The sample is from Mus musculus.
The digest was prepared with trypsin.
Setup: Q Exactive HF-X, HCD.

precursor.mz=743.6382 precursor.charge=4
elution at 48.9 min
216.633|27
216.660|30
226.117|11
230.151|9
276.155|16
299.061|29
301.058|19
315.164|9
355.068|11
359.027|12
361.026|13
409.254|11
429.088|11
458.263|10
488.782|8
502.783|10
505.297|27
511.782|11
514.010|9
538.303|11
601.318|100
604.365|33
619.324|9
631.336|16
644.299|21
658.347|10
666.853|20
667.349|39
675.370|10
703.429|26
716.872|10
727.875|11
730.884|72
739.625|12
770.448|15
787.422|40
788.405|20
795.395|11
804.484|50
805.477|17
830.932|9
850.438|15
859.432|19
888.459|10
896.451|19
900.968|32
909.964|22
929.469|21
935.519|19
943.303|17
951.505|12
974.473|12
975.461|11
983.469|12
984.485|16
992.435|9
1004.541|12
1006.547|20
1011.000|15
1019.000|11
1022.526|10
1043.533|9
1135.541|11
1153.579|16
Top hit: SVQVSRLPHAGEAQLSGTM(+15.99)AMTVVTKEK (prob. 0.65); SVQVSRLPHAGEAQLSGTMAM(+15.99)TVVTKEK (prob. 0.30)
The site of the modification is ambiguous.
Protein's organism: Mus musculus
Neutral mass: 2970.524 Da
Assignments (best match):
- b_14++, 730.884
- y_7, 804.484
- b_15++, 787.422
- y_5, 604.365
- b_18-H2O++, 900.968
- y_4, 505.297
- y_6, 703.429
- b_18++, 909.964
- y_9, 1006.547
- b_13++, 666.853
- y_8, 935.519
- y_10, 1153.579
- y_19++, 984.485
- b_12++, 631.336
- y_2, 276.155
- b_17-H2O++, 850.438
- b_7, 770.448
- b_19-H2O++, 974.473
- b_20++, 1019.000
- b_10++, 538.303
- b_13-NH3++, 658.347
- b_9++, 502.783
- TK internal, 230.151
- b_16++, 830.932
- b_3, 315.164